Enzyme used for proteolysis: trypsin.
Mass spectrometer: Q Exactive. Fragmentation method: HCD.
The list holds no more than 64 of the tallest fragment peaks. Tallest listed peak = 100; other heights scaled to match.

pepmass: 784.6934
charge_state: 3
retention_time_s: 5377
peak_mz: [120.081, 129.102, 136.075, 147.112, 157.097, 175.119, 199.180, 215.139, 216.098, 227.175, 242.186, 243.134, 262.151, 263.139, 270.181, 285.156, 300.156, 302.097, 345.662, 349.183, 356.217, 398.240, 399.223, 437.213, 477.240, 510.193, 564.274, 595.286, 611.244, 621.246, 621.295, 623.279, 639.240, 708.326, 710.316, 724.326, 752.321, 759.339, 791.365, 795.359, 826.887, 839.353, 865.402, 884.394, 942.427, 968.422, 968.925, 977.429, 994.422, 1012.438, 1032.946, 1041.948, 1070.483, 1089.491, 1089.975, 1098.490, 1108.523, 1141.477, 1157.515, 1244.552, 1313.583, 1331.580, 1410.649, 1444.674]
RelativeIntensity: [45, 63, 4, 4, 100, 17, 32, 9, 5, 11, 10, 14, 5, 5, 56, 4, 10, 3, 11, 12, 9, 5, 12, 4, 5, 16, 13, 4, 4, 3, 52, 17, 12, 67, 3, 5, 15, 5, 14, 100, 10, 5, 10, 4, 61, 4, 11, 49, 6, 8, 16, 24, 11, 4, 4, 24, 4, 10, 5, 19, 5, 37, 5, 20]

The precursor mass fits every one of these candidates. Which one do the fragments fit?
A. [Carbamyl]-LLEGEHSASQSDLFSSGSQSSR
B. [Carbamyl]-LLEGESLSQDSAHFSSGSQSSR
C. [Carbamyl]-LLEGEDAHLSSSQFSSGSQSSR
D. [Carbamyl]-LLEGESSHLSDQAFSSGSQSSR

Option: C; peptide: [Carbamyl]-LLEGEDAHLSSSQFSSGSQSSR.

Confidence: 0.90
Annotation: 120.081 -> Imm-F, 129.102 -> a_1, 157.097 -> b_1, 175.119 -> y_1, 215.139 -> int(LE-CO), 216.098 -> int(SQ), 242.186 -> a_2, 243.134 -> int(LE), 262.151 -> y_2, 270.181 -> b_2, 300.156 -> int(LEG), 302.097 -> int(GED), 345.662 -> y_7-H2O^2+, 349.183 -> y_3, 399.223 -> b_3, 437.213 -> int(DAHL), 477.240 -> y_4, 564.274 -> y_5, 621.295 -> y_6, 708.326 -> y_7, 791.365 -> y_15^2+, 795.359 -> y_8, 826.887 -> y_16^2+, 884.394 -> y_17^2+, 942.427 -> y_9, 968.422 -> y_19-H2O^2+, 968.925 -> y_19-NH3^2+, 977.429 -> y_19^2+, 1032.946 -> y_20-H2O^2+, 1041.948 -> y_20^2+, 1070.483 -> y_10, 1089.491 -> b_21^2+, 1089.975 -> y_21-NH3^2+, 1098.490 -> y_21^2+, 1108.523 -> b_10, 1157.515 -> y_11, 1244.552 -> y_12, 1331.580 -> y_13, 1410.649 -> b_13, 1444.674 -> y_14